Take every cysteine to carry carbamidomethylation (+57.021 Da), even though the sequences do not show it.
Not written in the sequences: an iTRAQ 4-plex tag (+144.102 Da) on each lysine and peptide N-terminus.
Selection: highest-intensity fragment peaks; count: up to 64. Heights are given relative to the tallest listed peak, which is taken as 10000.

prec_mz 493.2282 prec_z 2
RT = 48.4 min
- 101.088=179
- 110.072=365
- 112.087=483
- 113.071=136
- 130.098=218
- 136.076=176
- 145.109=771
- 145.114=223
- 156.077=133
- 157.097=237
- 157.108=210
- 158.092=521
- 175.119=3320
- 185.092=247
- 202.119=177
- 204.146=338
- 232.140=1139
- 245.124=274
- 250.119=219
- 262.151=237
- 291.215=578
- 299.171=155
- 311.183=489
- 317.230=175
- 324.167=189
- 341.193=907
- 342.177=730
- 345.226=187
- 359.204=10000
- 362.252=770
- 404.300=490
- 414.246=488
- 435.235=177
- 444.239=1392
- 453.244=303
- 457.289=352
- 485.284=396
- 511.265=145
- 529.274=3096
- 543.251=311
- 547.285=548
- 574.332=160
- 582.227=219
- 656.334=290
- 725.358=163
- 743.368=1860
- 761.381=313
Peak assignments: 175.12 y1 +R; 262.15 y2 +S; 359.20 y3 +P; 232.14 b1 +S; 345.23 b2 +L; 157.11 y1-H2O; 158.09 y1-NH3; 245.12 y2-NH3; 341.19 y3-H2O; 342.18 y3-NH3; 543.25 y5-H3PO4; 656.33 y6-H3PO4; 414.25 b3-H3PO4; 529.27 b4-H3PO4; 204.15 a1; 317.23 a2; 444.24 p-H3PO4 2+; 157.10 int. PS-CO; 185.09 int. PS; 112.09 imm(R-NH3); 145.11 intact tag
Peptide call: SLS[Phospho]DPSR [very high, 99%]
Modified residues: phosphorylation on S3
Molecular formula: C34[13C]3H65N11[15N]O17P
Explained intensity: 74%
Bonds covered: 5 of 6
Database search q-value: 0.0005
Protein match: Rho guanine nucleotide exchange factor 17 (Arhgef17, Q80U35)
Order not shown by the fragments: S3-D4

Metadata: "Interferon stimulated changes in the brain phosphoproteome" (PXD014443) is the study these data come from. Source organism: Mus musculus. Sample details: material: primary astrocytes; extract: singly phosphorylated peptides; fraction: 2. Proteins were cut into peptides with trypsin. Measured on Q Exactive.